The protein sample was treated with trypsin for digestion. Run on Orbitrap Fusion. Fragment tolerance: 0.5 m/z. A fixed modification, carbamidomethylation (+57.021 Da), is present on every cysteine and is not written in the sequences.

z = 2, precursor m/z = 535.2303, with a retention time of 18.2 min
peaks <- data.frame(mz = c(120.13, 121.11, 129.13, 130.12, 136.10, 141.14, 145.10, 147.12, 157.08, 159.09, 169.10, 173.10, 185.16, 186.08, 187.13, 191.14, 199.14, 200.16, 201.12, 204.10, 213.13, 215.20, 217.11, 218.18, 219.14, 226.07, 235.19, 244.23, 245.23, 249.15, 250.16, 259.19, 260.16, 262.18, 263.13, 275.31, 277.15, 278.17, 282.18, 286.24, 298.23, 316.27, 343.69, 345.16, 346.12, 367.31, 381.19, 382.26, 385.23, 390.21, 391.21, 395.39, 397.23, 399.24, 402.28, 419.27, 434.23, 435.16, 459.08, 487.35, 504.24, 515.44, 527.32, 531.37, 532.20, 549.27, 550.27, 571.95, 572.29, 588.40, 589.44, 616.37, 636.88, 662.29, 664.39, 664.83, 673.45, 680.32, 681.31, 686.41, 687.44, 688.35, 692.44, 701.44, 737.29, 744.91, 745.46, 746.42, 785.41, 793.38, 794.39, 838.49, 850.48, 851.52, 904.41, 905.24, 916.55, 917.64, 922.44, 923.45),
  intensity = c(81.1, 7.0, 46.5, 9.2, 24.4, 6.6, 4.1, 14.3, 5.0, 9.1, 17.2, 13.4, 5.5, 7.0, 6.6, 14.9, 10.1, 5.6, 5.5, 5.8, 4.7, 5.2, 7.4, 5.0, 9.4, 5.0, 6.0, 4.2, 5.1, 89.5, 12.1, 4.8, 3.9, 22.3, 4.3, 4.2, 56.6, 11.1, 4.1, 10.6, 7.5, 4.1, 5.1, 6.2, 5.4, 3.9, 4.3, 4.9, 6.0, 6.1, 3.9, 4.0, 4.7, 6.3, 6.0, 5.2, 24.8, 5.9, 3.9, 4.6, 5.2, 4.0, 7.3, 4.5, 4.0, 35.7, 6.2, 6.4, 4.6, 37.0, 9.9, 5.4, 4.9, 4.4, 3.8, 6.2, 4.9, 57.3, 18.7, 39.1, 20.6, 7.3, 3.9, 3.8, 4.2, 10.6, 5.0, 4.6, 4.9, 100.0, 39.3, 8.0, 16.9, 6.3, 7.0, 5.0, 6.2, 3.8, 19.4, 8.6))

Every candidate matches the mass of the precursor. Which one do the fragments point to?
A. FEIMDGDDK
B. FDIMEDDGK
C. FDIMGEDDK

A, which is FEIMDGDDK. b and y ions matched to peaks: 12 for A, 8 for B and 6 for C.

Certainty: very high, 99%
Matched peaks:
129.13,y1-H2O
147.12,y1
249.15,a2
259.19,b2-H2O
262.18,y2
277.15,b2
390.21,b3
434.23,y4
435.16,y4 M+1
549.27,y5
550.27,y5 M+1
662.29,y6-H2O
680.32,y6
681.31,y6 M+1
793.38,y7
794.39,y7 M+1
904.41,y8-H2O
905.24,y8-H2O M+1
922.44,y8